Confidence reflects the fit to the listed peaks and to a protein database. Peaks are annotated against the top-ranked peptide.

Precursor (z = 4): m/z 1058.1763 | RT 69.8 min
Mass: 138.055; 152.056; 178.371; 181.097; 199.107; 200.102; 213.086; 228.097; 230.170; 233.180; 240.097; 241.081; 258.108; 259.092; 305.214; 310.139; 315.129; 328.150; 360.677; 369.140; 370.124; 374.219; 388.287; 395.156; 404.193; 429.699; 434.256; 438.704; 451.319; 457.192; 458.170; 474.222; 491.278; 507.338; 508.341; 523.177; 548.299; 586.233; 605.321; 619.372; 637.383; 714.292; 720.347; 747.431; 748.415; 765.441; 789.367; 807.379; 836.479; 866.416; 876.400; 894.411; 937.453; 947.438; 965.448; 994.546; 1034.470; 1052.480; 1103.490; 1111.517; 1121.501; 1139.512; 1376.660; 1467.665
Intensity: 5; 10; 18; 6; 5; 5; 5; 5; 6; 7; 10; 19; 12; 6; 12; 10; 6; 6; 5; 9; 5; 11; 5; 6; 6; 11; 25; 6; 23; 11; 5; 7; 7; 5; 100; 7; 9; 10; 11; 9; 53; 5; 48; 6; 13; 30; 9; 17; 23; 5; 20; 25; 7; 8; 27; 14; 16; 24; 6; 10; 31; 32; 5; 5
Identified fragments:
internal PT-H2O 181.097
internal PT 199.107
internal AQ 200.102
internal EQ-H2O 240.097
internal EE-H2O 241.081
internal EQ 258.108
internal EE 259.092
whole tag 305.214
internal PTE-H2O 310.139
internal EQG 315.129
internal PTE 328.150
y(4)-H2O(2+) 374.219
b(1) 434.256
y(1) 451.319
internal PTEE 457.192
b(2) 491.278
y(2) 508.341
b(3) 548.299
internal PTEEE 586.233
b(4) 605.321
y(3)-H2O 619.372
y(3) 637.383
internal PTEEEQ 714.292
b(5) 720.347
y(4)-H2O 747.431
y(4)-NH3 748.415
y(4) 765.441
b(6)-H2O 789.367
b(6) 807.379
y(5) 836.479
a(7) 866.416
b(7)-H2O 876.400
b(7) 894.411
a(8) 937.453
b(8)-H2O 947.438
b(8) 965.448
y(7) 994.546
b(9)-H2O 1034.470
b(9) 1052.480
a(10) 1111.517
b(10)-H2O 1121.501
b(10) 1139.512
y(11)-H3PO4 1467.665
Top candidate: (tmtpro)-EGGGDSSASSPTEEEQEQGEMS(ph)AC(cam)S(ph)DEGTAQEGK(tmtpro)
Probability correct: 60%
Could also be: (tmtpro)-EGGGDSSASSPT(ph)EEEQEQGEMSAC(cam)S(ph)DEGTAQEGK(tmtpro) - 25%; (tmtpro)-EGGGDSSASSPT(ph)EEEQEQGEMS(ph)AC(cam)SDEGTAQEGK(tmtpro) - 5%
These differ only in where the modification sits.
Organism: Mus musculus

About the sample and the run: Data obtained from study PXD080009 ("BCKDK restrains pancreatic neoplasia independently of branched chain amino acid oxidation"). The material is from Mus musculus. The sample: material: pancreas tissue; extract: phosphopeptide enrichment (Fe-NTA). Protease for the digest: trypsin. MS instrument: Orbitrap Fusion Lumos | fragmentation: HCD.